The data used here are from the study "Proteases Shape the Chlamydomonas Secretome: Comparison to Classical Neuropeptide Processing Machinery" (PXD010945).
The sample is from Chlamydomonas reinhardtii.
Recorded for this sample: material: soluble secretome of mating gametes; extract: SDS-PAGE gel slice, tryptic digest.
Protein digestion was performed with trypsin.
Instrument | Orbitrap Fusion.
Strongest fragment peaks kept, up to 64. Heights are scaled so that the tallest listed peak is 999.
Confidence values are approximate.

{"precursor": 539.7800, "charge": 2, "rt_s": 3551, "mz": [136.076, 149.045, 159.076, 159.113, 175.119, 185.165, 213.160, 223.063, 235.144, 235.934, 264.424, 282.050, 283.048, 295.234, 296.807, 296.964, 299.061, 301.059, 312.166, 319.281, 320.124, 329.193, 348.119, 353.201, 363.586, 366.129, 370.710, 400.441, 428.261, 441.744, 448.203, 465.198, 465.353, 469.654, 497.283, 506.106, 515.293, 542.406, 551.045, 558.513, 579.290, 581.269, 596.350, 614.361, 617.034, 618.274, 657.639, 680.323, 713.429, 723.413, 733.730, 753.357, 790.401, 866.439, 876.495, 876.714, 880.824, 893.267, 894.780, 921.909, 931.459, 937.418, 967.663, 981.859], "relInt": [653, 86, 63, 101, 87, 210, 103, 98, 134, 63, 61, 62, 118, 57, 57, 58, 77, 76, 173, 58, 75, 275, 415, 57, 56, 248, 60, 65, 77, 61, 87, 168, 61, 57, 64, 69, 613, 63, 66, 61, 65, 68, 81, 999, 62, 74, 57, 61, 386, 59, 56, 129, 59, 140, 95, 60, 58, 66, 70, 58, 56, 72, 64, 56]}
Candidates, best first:
1) DSYVVSVPGR, almost certain
Formula: C47H75N13O16
Theoretical neutral mass: 1077.5455 Da
Precursor mass error: -0.0 ppm
Bonds covered: 7 of 9
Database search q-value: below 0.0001
Source protein: Survival protein SurE-like phosphatase/nucleotidase domain-containing protein (CHLRE_03g171600v5, A0A2K3DX37)
Taxon: Chlamydomonas reinhardtii
Observed mass: 1077.545 Da
Peak assignments:
- imm. Y, 136.076
- y1, 175.119
- y3-NH3, 312.166
- y3, 329.193
- b3-H2O, 348.119
- b3, 366.129
- y4, 428.261
- b4, 465.198
- y5-H2O, 497.283
- y5, 515.293
- y6-H2O, 596.350
- y6, 614.361
- y7, 713.429
- y8, 876.495